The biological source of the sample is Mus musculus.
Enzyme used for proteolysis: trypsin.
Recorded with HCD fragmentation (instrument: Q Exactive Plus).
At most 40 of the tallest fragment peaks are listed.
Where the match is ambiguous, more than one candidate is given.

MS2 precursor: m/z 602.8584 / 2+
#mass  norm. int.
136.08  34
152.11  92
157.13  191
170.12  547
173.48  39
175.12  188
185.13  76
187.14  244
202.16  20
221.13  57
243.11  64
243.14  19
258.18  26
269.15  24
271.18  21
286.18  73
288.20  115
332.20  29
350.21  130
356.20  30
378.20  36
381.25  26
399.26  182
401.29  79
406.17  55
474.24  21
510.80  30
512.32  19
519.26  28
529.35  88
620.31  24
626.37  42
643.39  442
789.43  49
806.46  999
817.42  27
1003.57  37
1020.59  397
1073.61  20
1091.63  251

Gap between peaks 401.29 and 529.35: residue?
The gap is 128.06, which matches glutamine (Q), residue mass 128.06.

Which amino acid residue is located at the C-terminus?
Arginine, i.e. R.

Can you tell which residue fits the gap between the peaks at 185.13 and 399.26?
Gap 214.13: lysine (K) with hydroxyisobutyrylation, residue mass 214.13.

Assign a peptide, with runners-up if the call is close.
LAK(+86.04)YNQILR
ID confidence: high, 90%

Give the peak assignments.
Imm-Y (136.08) | a2 (157.13) | y1 (175.12) | b2 (185.13) | internal NQ (243.11) | internal AK(+86.04)-CO (258.18) | y2-NH3 (271.18) | internal AK(+86.04) (286.18) | y2 (288.20) | internal K(+86.04)Y-CO (350.21) | internal NQI (356.20) | internal K(+86.04)Y (378.20) | b3-H2O (381.25) | b3 (399.26) | y3 (401.29) | internal YNQ (406.17) | y7(2+) (510.80) | y4-NH3 (512.32) | internal YNQI (519.26) | y4 (529.35) | internal K(+86.04)YNQ (620.31) | y5-NH3 (626.37) | y5 (643.39) | y6-NH3 (789.43) | y6 (806.46) | y7-NH3 (1003.57) | y7 (1020.59) | y8 (1091.63)

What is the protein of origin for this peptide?
Alpha-enolase (Eno1, P17182), residues 404 to 412.

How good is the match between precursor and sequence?
The calculated m/z comes out at 602.8561, for an error of +3.9 ppm.